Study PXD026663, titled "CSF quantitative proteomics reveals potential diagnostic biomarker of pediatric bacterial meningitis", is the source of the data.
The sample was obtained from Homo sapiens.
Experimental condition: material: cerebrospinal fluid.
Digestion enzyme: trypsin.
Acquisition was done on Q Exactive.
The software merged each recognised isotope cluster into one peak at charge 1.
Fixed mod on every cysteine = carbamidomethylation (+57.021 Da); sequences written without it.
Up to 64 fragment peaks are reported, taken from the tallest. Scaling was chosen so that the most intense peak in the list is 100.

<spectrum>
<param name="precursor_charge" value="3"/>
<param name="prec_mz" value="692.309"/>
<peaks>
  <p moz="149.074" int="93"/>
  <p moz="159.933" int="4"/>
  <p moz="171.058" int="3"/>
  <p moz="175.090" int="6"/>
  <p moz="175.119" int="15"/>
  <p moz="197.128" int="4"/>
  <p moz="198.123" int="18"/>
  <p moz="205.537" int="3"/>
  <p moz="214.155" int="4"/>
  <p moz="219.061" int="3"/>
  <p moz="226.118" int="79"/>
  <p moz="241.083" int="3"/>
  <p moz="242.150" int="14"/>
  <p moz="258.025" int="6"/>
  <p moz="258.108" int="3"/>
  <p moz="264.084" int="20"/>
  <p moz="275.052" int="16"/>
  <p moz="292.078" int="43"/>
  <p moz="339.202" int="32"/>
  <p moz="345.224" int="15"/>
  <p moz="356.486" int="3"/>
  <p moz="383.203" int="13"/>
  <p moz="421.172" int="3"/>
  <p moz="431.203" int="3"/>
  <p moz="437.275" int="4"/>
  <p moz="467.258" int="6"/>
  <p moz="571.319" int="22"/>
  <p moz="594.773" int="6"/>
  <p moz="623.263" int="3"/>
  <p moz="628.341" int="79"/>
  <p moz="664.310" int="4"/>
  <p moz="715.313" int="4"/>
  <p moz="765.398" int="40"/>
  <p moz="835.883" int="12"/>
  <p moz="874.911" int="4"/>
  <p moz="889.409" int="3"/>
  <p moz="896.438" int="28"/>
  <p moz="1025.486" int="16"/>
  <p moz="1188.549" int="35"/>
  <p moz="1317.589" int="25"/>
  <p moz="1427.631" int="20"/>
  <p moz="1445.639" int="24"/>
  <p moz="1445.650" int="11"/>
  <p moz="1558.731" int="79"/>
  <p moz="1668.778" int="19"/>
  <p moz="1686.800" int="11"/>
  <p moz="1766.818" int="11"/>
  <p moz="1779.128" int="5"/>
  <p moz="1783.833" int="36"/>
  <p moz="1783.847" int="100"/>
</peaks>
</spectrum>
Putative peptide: MCPQLQQ(+0.98)YEMHGPEGLR
P(correct): 90%
Competing matches: MCPQLQ(+0.98)QYEMHGPEGLR - 5%
Molecular formula: C87H135N25O28S3
Bonds covered: 13 of 16
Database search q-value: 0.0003
Observed mass: 2073.905 Da
Stretches of unproven order: M1-C2, P13-E14, G15-L16
Peak assignments (best match):
* 175.119 = y1
* 198.123 = int(PQ-CO)
* 214.155 = int(QL-CO)
* 226.118 = int(PQ)
* 242.150 = int(QL)
* 258.108 = int(QQ(+0.98))
* 264.084 = a2
* 292.078 = b2
* 339.202 = int(PQL)
* 345.224 = y3
* 383.203 = y7^2
* 421.172 = int(QQ(+0.98)Y)
* 467.258 = int(PQLQ)
* 571.319 = y5
* 594.773 = y10^2
* 628.341 = y6
* 765.398 = y7
* 896.438 = y8
* 1025.486 = y9
* 1188.549 = y10
* 1317.589 = y11
* 1427.631 = y12-H2O
* 1445.650 = y12
* 1558.731 = y13
* 1668.778 = y14-H2O
* 1686.800 = y14
* 1766.818 = y15-NH3
* 1783.847 = y15